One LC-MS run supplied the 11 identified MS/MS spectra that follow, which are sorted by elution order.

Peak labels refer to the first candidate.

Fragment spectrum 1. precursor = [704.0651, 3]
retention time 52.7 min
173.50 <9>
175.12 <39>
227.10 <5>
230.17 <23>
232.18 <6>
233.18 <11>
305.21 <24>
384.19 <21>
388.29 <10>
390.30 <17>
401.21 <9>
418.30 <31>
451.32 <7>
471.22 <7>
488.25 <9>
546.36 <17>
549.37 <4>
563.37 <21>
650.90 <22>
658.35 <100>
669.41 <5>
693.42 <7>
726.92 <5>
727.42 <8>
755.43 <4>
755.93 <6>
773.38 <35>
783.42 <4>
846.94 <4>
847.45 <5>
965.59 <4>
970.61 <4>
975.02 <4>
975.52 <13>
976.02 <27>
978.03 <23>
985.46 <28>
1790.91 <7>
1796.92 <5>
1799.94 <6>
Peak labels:
- y1, 175.12
- y3, 401.21
- y4, 488.25
- y6, 658.35
- y7, 773.38
- y9, 985.46
- y12++, 846.94
- b1, 418.30
- b2, 546.36
- b3, 693.42
- b4++, 563.37
- b6++, 669.41
- b7++, 726.92
- b8++, 755.43
- y3-NH3, 384.19
- y4-NH3, 471.22
- a1, 390.30
- int(PE), 227.10
- intact tag, 305.21
- b7++ 13C, 727.42
- b8++ 13C, 755.93
- y12++ 13C, 847.45
Interpretation: [TMTpro]-IQFK[TMTpro]PDDGISPER
How sure: almost certain
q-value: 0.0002
Protein match: Far upstream element binding protein 3 (Fubp3, G3V829)
Position in protein: 287-299
Protein's organism: Rattus norvegicus
Measured neutral mass: 2109.173 Da
Order not fixed by the main ion series: P5-D6, P11-E12

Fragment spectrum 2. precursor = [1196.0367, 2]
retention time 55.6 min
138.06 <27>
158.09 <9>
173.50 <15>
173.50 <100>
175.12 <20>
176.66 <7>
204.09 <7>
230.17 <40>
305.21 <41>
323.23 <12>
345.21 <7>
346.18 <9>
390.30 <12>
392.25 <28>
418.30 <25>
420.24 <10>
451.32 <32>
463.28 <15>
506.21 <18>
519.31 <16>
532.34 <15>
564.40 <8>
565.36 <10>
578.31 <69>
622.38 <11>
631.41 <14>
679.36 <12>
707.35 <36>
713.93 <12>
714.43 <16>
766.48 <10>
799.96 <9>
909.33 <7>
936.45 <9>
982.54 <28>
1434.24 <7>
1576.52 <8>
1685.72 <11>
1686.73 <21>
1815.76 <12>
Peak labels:
- y1, 175.12
- y3, 346.18
- y4, 506.21
- y7, 909.33
- b1, 392.25
- b2, 463.28
- b3, 578.31
- b4, 707.35
- y1-NH3, 158.09
- a4, 679.36
- intact tag, 305.21
Interpretation: [TMTpro]-SADEPMTTFVVC[Carbamidomethyl]NEC[Carbamidomethyl]GNR
How sure: highly likely
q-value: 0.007
Protein match: Transcription elongation factor A protein 1 (Tcea1, Q4KLL0)
Position in protein: 280-297
Protein's organism: Rattus norvegicus
Measured neutral mass: 2390.059 Da
Order not fixed by the main ion series: P5-V11, C12-E14, G16-N17

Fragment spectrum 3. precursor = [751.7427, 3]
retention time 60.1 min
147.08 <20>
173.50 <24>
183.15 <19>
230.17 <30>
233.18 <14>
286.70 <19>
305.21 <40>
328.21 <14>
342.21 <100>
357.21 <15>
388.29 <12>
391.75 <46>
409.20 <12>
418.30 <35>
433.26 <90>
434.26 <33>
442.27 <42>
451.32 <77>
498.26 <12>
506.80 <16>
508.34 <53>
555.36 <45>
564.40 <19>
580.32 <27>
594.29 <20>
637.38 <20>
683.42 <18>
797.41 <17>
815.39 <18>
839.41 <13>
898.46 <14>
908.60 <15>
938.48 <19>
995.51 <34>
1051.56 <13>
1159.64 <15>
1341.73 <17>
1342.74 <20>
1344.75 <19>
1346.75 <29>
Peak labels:
- y1, 451.32
- y2, 508.34
- y3, 637.38
- y4, 797.41
- y5, 898.46
- y6, 995.51
- y6++, 498.26
- b1, 418.30
- b2, 555.36
- b3, 683.42
- b3++, 342.21
- b4++, 391.75
- b5++, 442.27
- b7, 1159.64
- b7++, 580.32
- b5-H2O++, 433.26
- b6-H2O++, 506.80
- intact tag, 305.21
Interpretation: [TMTpro]-LHQVTFEVPTC[Carbamidomethyl]EGK[TMTpro]
How sure: almost certain
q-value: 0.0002
Protein match: Synaptoporin (Synpr, P22831)
Position in protein: 51-64
Protein's organism: Rattus norvegicus
Measured neutral mass: 2252.206 Da
Order not fixed by the main ion series: F6-E7

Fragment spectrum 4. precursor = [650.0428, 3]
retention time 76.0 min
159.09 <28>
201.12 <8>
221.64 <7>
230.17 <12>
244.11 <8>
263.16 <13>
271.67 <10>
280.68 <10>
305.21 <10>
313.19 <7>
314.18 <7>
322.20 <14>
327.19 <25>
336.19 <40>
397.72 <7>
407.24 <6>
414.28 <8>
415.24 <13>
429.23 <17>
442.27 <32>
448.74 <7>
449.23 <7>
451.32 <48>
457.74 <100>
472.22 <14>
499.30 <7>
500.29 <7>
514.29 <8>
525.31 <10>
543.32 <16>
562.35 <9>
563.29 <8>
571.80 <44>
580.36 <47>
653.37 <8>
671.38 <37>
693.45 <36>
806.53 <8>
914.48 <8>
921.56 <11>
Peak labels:
- y1, 451.32
- y2, 580.36
- y3, 693.45
- y4, 806.53
- y5, 921.56
- b1, 442.27
- b1++, 221.64
- b2, 543.32
- b3, 671.38
- b3++, 336.19
- b4++, 429.23
- b5, 914.48
- b5++, 457.74
- b6++, 514.29
- b7++, 571.80
- y2-H2O, 562.35
- b2-H2O, 525.31
- b2-H2O++, 263.16
- b3-H2O, 653.37
- b3-H2O++, 327.19
- b5-H2O++, 448.74
- b5-NH3++, 449.23
- b7-NH3++, 563.29
- a1, 414.28
- int(WG), 244.11
- int(WGID), 472.22
- W immonium, 159.09
- intact tag, 305.21
Interpretation: [TMTpro]-HTQWGIDILEK[TMTpro]
How sure: almost certain
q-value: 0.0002
Protein match: Formin-binding protein 1 (Fnbp1, Q8R511)
Position in protein: 17-27
Protein's organism: Rattus norvegicus
Measured neutral mass: 1947.107 Da
Order not fixed by the main ion series: none

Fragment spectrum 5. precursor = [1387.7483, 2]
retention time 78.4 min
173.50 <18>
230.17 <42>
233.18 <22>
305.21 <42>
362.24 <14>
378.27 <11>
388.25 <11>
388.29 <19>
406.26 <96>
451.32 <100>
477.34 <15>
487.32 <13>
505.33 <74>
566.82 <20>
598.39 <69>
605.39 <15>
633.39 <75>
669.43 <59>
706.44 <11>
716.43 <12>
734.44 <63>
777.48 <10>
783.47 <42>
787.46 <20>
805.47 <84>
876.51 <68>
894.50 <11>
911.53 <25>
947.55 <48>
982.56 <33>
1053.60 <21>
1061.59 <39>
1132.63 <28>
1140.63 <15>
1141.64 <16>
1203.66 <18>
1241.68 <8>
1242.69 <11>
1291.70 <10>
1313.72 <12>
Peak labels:
- y1, 451.32
- y2, 598.39
- y3, 669.43
- y4, 783.47
- y5, 911.53
- y6, 982.56
- y7, 1053.60
- y8, 1140.63
- y9, 1241.68
- b1, 406.26
- b2, 505.33
- b3, 633.39
- b4, 734.44
- b5, 805.47
- b6, 876.51
- b7, 947.55
- b8, 1061.59
- b9, 1132.63
- b10, 1203.66
- y5-NH3, 894.50
- b2-H2O, 487.32
- b4-H2O, 716.43
- b5-H2O, 787.46
- a1, 378.27
- a2, 477.34
- a3, 605.39
- a4, 706.44
- a5, 777.48
- intact tag, 305.21
- y8 13C, 1141.64
- y9 13C, 1242.69
Interpretation: [TMTpro]-TVQTAAANAASTAATSAAQNAFK[TMTpro]
How sure: almost certain
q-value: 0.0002
Protein match: Secretory carrier-associated membrane protein 1 (Scamp1, P56603)
Position in protein: 312-334
Protein's organism: Rattus norvegicus
Measured neutral mass: 2773.482 Da
Order not fixed by the main ion series: S11-A14

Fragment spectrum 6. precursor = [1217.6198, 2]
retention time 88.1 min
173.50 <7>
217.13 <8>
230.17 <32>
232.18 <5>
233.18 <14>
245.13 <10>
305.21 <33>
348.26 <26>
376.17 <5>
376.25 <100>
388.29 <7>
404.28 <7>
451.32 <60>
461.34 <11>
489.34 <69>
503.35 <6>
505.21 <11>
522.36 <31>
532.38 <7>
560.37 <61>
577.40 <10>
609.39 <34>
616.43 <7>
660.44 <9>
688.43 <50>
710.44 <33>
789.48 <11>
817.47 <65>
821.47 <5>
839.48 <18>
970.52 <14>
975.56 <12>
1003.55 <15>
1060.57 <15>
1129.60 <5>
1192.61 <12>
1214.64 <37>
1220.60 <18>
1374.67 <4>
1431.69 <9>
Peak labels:
- y1, 451.32
- y2, 522.36
- y3, 609.39
- y4, 710.44
- y5, 839.48
- y6, 970.52
- y8, 1214.64
- y9, 1374.67
- y10, 1431.69
- b1, 376.25
- b2, 489.34
- b3, 560.37
- b4, 688.43
- b5, 817.47
- b6, 1003.55
- b7, 1060.57
- b8, 1220.60
- y5-H2O, 821.47
- a1, 348.26
- a2, 461.34
- a3, 532.38
- a4, 660.44
- a5, 789.48
- a6, 975.56
- a8, 1192.61
- int(PF-CO), 217.13
- int(PF), 245.13
- int(PFM), 376.17
- int(PFME), 505.21
- intact tag, 305.21
Interpretation: [TMTpro]-ALAQEWGC[Carbamidomethyl]PFMETSAK[TMTpro]
How sure: almost certain
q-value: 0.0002
Protein match: Ras-related protein Rap-2 (Rap2c, A6JMT3)
Position in protein: 133-148
Protein's organism: Rattus norvegicus
Measured neutral mass: 2433.225 Da
Order not fixed by the main ion series: P9-F10

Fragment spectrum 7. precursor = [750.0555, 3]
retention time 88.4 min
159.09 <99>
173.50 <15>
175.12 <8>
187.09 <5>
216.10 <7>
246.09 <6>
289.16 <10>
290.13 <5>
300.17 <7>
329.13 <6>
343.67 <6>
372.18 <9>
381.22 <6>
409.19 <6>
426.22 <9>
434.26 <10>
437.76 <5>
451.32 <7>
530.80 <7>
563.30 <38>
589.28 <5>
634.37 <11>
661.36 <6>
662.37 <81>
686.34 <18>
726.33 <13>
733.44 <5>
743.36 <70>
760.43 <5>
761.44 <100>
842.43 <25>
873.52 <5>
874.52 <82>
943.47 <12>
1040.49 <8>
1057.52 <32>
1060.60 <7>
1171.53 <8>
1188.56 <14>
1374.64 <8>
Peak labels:
- y1, 175.12
- y2, 289.16
- y3, 426.22
- y4, 589.28
- y5, 686.34
- y5++, 343.67
- y6, 743.36
- y6++, 372.18
- y7, 842.43
- y8, 943.47
- y9, 1057.52
- y10, 1188.56
- y11, 1374.64
- b1, 434.26
- b2, 563.30
- b3, 662.37
- b4, 761.44
- b5, 874.52
- b6, 1060.60
- y3-NH3, 409.19
- y6-NH3, 726.33
- y9-NH3, 1040.49
- y10-NH3, 1171.53
- a3, 634.37
- a4, 733.44
- int(NT), 216.10
- int(MN), 246.09
- int(LW), 300.17
- W immonium, 159.09
Interpretation: [TMTpro]-EEVVLWMNTVGPYHNR
How sure: almost certain
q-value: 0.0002
Protein match: Transmembrane 9 superfamily member (Tm9sf3, D3ZUD8)
Position in protein: 59-74
Protein's organism: Rattus norvegicus
Measured neutral mass: 2247.145 Da
Order not fixed by the main ion series: none

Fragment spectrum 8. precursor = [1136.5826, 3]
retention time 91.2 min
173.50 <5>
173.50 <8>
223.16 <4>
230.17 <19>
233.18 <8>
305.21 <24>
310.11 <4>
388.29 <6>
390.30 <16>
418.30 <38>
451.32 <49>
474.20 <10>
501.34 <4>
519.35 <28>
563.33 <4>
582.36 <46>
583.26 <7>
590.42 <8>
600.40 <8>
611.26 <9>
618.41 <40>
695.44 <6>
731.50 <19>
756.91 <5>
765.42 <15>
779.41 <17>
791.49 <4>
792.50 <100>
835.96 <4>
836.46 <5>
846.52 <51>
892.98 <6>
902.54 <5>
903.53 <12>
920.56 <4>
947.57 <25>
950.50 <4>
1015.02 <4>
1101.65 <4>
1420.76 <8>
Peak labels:
- y1, 451.32
- y2, 582.36
- y3, 695.44
- y4, 792.50
- y5, 920.56
- b1, 418.30
- b2, 519.35
- b3, 618.41
- b4, 731.50
- b5, 846.52
- b6, 947.57
- b8, 1101.65
- b11, 1420.76
- b12++, 779.41
- b13++, 835.96
- b14++, 892.98
- y5-NH3, 903.53
- b2-H2O, 501.34
- b3-H2O, 600.40
- a1, 390.30
- a3, 590.42
- int(GDH), 310.11
- int(PGFGD), 474.20
- int(PGFGDH), 611.26
- intact tag, 305.21
- b13++ 13C, 836.46
Interpretation: [TMTpro]-LTVIDTPGFGDHINNENC[Carbamidomethyl]WQPIMK[TMTpro]
How sure: almost certain
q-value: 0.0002
Measured neutral mass: 3406.726 Da
Order not fixed by the main ion series: P7-G8, F9-D11, N15-W19

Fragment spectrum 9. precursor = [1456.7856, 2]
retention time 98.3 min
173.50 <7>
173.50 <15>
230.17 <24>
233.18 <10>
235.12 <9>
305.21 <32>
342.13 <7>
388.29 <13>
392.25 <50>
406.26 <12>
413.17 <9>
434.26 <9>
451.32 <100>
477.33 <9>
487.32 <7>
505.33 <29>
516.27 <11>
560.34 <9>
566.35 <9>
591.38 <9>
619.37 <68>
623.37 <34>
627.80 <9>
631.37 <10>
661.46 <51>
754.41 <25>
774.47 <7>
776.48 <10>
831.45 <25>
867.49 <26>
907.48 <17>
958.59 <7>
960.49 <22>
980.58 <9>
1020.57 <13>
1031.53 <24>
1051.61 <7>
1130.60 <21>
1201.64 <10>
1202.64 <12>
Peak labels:
- y1, 451.32
- y2, 566.35
- y3, 623.37
- y4, 754.41
- y5, 867.49
- y6, 980.58
- y7, 1051.61
- b1, 392.25
- b2, 505.33
- b3, 619.37
- b5, 831.45
- b6, 960.49
- b7, 1031.53
- b8, 1130.60
- b9, 1201.64
- b2-H2O, 487.32
- a2, 477.33
- a3, 591.38
- int(PDE), 342.13
- int(PDEA), 413.17
- intact tag, 305.21
- b9 13C, 1202.64
Interpretation: [TMTpro]-SINPDEAVAYGAAVQAAILMGDK[TMTpro]
How sure: almost certain
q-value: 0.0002
Measured neutral mass: 2911.557 Da
Order not fixed by the main ion series: P4-D5, Y10-A16

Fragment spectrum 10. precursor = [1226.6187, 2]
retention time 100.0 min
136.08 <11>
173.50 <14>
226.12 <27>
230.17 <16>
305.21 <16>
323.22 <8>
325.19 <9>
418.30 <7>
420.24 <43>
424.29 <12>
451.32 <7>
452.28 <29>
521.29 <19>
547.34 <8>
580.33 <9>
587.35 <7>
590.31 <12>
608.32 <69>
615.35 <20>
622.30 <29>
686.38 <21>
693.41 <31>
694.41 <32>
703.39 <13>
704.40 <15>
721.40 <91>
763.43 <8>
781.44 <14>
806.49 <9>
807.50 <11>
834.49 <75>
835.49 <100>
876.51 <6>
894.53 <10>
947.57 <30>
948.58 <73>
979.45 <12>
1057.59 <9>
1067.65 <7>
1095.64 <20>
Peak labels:
- y5, 622.30
- y8, 979.45
- b1, 452.28
- b2, 615.35
- b3, 686.38
- a1, 424.29
- a2, 587.35
- Y immonium, 136.08
- intact tag, 305.21
Interpretation: [TMTpro]-FYAPTTIFIDEIDSIC[Carbamidomethyl]SR
How sure: highly likely
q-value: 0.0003
Protein match: Katanin p60 ATPase-containing subunit A-like 1 (Katnal1, Q5XIK7)
Position in protein: 296-313
Protein's organism: Rattus norvegicus
Measured neutral mass: 2451.223 Da
Order not fixed by the main ion series: P4-D10, E11-D13, S14-R18

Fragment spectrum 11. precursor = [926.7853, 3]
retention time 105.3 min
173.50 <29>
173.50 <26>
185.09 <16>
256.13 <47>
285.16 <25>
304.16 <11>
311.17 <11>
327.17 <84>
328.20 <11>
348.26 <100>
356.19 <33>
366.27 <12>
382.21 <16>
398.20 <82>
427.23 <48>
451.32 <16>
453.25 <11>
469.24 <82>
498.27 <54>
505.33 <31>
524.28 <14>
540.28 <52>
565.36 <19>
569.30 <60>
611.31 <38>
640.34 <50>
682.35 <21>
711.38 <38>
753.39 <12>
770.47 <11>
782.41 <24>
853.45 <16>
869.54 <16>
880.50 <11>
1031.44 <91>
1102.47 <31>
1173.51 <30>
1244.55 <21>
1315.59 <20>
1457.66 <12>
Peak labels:
- y2, 304.16
- y11, 1031.44
- y12, 1102.47
- y13, 1173.51
- y14, 1244.55
- y15, 1315.59
- y17, 1457.66
- b2, 185.09
- b3, 256.13
- b4, 327.17
- b5, 398.20
- b6, 469.24
- b7, 540.28
- b8, 611.31
- b9, 682.35
- b10, 753.39
- int(AAAA), 285.16
- int(AAAP), 311.17
Interpretation: [Acetyl]-AAAAAAAAAAAAAAAAAAAAAAAAPSGGGGGEEER
How sure: highly likely
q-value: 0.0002
Protein match: Isoform B of Methyl-CpG-binding protein 2 (Mecp2, Q00566-2)
Position in protein: 2-36
Protein's organism: Rattus norvegicus
Measured neutral mass: 2777.334 Da
Order not fixed by the main ion series: A1-A2, P25-E33, E34-R35

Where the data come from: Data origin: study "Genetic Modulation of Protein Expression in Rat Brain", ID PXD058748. The material is from Rattus norvegicus. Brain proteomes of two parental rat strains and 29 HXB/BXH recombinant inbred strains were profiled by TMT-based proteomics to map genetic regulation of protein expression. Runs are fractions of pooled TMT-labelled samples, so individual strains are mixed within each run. Sample conditions: material: whole brain. Proteins were proteolysed with trypsin. For these measurements the instrument was Orbitrap Fusion and fragmentation was done by HCD.